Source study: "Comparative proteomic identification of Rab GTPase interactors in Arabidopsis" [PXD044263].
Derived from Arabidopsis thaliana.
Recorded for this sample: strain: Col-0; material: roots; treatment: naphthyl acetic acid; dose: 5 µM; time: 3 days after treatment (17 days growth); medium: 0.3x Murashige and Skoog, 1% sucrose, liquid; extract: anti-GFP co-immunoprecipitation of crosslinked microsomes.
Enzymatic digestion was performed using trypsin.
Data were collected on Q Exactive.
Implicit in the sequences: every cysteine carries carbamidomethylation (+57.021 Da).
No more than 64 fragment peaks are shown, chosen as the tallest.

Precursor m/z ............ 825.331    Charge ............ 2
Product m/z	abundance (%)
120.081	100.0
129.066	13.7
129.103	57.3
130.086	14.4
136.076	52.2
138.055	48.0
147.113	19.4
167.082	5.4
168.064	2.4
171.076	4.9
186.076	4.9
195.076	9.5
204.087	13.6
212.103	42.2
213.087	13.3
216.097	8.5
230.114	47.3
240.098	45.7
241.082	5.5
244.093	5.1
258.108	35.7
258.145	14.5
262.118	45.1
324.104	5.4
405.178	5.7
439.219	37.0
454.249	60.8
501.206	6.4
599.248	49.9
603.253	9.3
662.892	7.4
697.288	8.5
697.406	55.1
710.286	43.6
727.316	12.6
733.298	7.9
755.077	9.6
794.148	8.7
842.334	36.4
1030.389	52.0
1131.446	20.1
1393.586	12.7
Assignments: 120.081 -> immonium F | 129.103 -> y1-H2O | 136.076 -> immonium Y | 1030.389 -> y8 | 599.248 -> y4 | 230.114 -> a2 | 240.098 -> b2-H2O | 262.118 -> int FN | 710.286 -> y5-NH3 | 439.219 -> y3 | 842.334 -> y6 | 258.108 -> b2 | 1131.446 -> y9 | 147.113 -> y1 | 258.145 -> y2-H2O | 130.086 -> y1-NH3 | 216.097 -> int NT | 501.206 -> b4-H2O | 405.178 -> b3 | 241.082 -> b2-NH3 | 324.104 -> int CY | 244.093 -> int DQ
Best hit: QEFNTGMDQCYEK [0.99]
PTMs: only the fixed ones; Chemical formula: C68H100N18O26S2; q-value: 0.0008; Measured neutral mass: 1648.647 Da